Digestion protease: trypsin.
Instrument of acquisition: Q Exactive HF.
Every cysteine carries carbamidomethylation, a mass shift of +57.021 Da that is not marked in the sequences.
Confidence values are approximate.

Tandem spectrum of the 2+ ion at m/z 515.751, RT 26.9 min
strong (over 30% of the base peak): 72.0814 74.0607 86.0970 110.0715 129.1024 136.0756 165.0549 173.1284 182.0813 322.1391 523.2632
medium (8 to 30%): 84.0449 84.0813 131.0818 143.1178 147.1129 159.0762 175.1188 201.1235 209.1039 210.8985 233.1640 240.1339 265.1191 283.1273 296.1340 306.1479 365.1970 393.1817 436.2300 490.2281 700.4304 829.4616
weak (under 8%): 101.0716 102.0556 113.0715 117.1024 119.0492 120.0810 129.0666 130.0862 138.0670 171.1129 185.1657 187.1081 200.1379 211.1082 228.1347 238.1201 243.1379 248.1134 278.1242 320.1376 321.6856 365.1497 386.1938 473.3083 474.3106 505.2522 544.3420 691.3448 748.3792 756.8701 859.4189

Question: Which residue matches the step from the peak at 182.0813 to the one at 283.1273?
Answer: Observed difference: 101.0460. Matching residue: threonine (T). Residue mass: 101.0477.

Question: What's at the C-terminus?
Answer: Tyrosine, written Y.

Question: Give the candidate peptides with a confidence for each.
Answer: VQHASPAGTY
Est. probability: 0.99
Could also be: nothing close

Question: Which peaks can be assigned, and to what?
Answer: 182.08 [y1]; 136.08 [Y immonium]; 110.07 [H immonium]; 72.08 [V immonium]; 74.06 [T immonium]; 322.14 [y3-H2O]; 523.26 [b5]; 365.20 [b3]; 209.10 [int HA]; 436.23 [b4]; 283.13 [y2]; 296.13 [int HAS]; 84.04 [Q-NH3 immonium]; 159.08 [int AS]; 393.18 [y4-H2O]; 490.23 [y5-H2O]; 265.12 [y2-H2O]; 131.08 [int AS-CO]; 228.13 [b2]; 505.25 [b5-H2O]; 129.07 [int AG]; 748.38 [b8]; 691.34 [b7]; 101.07 [Q immonium]; 200.14 [a2]; 211.11 [b2-NH3]; 278.12 [int HAS-H2O]

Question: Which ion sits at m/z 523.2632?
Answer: What appears at m/z 523.2632 is b5, namely the first 5 residues (VQHAS), charge 1+.

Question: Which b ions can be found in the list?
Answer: b2, b3, b4, b5, b7 and b8.